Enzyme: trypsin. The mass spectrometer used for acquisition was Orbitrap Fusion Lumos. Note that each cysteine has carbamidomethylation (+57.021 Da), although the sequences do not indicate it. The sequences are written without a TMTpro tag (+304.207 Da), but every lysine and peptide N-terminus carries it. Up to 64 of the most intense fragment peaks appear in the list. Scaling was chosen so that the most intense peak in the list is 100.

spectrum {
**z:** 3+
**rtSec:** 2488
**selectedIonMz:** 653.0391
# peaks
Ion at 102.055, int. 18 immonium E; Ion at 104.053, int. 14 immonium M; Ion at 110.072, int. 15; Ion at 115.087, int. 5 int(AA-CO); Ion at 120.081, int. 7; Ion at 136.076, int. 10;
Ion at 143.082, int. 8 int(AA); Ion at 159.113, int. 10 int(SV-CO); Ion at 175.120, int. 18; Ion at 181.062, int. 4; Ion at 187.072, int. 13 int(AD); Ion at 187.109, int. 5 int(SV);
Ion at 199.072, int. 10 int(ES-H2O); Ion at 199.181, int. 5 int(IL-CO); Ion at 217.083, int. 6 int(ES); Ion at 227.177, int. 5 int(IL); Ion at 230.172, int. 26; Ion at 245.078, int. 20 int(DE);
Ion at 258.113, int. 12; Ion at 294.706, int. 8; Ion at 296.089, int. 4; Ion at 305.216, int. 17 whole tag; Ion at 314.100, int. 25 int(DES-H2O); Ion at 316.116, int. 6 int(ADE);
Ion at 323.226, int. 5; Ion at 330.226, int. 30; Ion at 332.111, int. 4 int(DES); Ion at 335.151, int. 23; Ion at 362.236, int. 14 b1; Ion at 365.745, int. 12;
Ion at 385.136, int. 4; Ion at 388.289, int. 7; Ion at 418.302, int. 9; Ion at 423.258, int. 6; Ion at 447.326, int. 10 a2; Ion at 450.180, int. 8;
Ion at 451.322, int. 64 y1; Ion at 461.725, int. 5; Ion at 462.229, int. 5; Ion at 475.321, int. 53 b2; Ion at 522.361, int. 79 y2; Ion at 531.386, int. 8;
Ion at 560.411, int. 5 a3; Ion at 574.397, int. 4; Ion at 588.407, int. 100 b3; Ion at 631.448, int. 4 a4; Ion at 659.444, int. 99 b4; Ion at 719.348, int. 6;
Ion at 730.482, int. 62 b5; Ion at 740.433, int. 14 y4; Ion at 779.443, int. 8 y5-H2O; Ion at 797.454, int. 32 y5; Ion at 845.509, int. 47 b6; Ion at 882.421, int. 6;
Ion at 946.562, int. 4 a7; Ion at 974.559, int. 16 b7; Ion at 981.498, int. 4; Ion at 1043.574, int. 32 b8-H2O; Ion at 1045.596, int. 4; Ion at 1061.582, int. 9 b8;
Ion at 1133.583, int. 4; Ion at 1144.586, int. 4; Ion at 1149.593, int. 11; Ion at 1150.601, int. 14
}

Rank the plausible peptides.
1. GILAADESVGSMAK (0.99)

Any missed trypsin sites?
None were missed.

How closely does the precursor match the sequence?
Compared with the calculated m/z (653.0355), the error amounts to +5.5 ppm.

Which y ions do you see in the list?
y1, y2, y4 and y5.